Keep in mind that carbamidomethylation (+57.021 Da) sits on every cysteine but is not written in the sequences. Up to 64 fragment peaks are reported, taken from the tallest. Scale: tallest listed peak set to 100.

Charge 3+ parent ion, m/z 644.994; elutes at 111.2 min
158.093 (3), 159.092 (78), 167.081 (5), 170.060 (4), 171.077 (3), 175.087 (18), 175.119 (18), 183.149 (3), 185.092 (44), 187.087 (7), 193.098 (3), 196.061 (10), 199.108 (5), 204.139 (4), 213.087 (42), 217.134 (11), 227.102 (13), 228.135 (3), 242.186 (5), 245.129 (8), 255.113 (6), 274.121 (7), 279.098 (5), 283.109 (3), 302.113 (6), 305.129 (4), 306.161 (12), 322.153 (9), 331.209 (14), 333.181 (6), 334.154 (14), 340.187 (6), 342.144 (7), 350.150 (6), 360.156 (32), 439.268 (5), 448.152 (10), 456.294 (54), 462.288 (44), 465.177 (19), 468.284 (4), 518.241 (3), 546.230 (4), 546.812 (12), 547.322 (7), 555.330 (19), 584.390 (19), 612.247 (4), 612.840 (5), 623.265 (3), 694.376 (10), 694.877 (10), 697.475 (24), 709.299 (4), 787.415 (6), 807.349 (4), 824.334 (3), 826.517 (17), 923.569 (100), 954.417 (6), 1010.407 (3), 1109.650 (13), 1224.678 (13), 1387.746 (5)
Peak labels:
175.119  y(1)
456.294  y(4)
584.390  y(5)
697.475  y(6)
826.517  y(7)
923.569  y(8)
462.288  y(8)++
1109.650  y(9)
555.330  y(9)++
1224.678  y(10)
612.840  y(10)++
1387.746  y(11)
694.376  y(11)++
787.415  y(12)++
213.087  b(2)
360.156  b(3)
709.299  b(5)
824.334  b(6)
1010.407  b(7)
158.093  y(1)-NH3
439.268  y(4)-NH3
546.812  y(9)-NH3++
342.144  b(3)-H2O
185.092  a(2)
199.108  PE-CO internal
217.134  PF-CO internal
227.102  PE internal
242.186  LK internal
245.129  PF internal
274.121  DW-CO internal
279.098  YD internal
302.113  DW internal
306.161  FW-CO internal
322.153  WY-CO internal
334.154  FW internal
340.187  PEL internal
350.150  WY internal
465.177  WYD internal
468.284  PELK internal
612.247  FWYD internal
159.092  immonium W
694.877  y(11)++ 13C
Candidate: DPFWYDWPELKPIAR [99%]
Modified residues: none | Chemical formula: C95H129N21O23 | Explained intensity: 85% | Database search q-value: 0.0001 | From protein: Myofilin variant A (778476, C3UZ72) | Organism: Bombyx mori

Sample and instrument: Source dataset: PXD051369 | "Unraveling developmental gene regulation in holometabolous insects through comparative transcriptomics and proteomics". The sample material stems from Bombyx mori. The sample: material: whole animal; time: egg, freshly laid (white); stage: egg. Proteins were subjected to digestion with trypsin. Fragmentation: HCD; instrument: Orbitrap Exploris 480.